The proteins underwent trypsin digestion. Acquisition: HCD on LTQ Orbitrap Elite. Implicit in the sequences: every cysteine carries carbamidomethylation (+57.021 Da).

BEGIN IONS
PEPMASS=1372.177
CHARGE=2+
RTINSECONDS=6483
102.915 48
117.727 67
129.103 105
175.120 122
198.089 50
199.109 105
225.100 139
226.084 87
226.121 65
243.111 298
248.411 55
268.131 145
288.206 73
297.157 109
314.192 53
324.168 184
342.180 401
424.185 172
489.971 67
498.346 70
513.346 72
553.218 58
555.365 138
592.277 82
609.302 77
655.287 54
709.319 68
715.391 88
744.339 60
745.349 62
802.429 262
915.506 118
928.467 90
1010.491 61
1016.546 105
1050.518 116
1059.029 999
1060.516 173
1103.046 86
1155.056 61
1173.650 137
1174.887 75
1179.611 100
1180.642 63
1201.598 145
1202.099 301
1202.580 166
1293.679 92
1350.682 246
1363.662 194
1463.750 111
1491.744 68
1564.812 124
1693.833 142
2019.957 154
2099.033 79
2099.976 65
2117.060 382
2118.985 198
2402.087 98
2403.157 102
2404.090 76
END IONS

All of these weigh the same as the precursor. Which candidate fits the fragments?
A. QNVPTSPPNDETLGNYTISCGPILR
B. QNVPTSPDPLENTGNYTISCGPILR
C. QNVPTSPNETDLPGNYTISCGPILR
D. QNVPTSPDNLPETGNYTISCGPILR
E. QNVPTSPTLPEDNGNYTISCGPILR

A
Counting the matched b and y ions gives 21 for A, 18 for B, 18 for C, 18 for D and 18 for E.

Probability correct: 99%
Fragment matches:
175.120,y1
288.206,y2
498.346,y4
555.365,y5
715.391,y6
802.429,y7
915.506,y8
1016.546,y9
1179.611,y10
1293.679,y11
1350.682,y12
1463.750,y13
1564.812,y14
1693.833,y15
2019.957,y18
1010.491,y18++
2117.060,y19
1059.029,y19++
1201.598,y22++
243.111,b2
342.180,b3
2099.033,y19-H2O
2099.976,y19-NH3
1050.518,y19-NH3++
225.100,b2-H2O
226.084,b2-NH3
324.168,b3-H2O
609.302,b6-H2O
1363.662,precursor-NH3++
199.109,internal-PT
424.185,internal-PPND
1202.099,y22++ isotope